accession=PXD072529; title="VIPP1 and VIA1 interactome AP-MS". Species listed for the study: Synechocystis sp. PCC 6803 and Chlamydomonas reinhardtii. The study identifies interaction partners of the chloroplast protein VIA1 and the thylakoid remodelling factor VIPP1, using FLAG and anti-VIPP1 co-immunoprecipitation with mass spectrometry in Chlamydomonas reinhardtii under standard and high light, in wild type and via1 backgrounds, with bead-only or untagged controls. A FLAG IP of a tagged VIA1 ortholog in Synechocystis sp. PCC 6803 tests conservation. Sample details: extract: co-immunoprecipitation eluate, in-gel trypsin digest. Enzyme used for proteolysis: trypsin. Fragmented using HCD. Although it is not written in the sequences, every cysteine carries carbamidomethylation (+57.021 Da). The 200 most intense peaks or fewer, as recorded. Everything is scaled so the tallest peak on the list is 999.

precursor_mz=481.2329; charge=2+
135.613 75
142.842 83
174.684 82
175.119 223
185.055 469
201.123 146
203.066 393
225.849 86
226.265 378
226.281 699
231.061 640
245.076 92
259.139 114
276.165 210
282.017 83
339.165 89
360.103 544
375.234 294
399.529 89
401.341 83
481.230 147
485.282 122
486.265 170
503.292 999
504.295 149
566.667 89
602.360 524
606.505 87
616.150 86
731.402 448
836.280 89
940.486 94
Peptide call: DDEVQVTR (confidence 0.99)
Mods: none; Elemental formula: C38H64N12O17; Monoisotopic mass: 960.4512 Da; Mass error: +0.0 ppm; Matched intensity: 66%; Bonds covered: 6 of 7; Order not fixed by the main ion series: none
Labelled peaks:
| m/z | ion |
|---|---|
| 175.12 | y1 |
| 201.12 | int(VT) |
| 203.07 | a2 |
| 231.06 | b2 |
| 245.08 | int(DE) |
| 259.14 | y2-NH3 |
| 276.17 | y2 |
| 360.10 | b3 |
| 375.23 | y3 |
| 481.23 | prec^2+ |
| 485.28 | y4-H2O |
| 486.27 | y4-NH3 |
| 503.29 | y4 |
| 504.30 | y4 13C |
| 602.36 | y5 |
| 731.40 | y6 |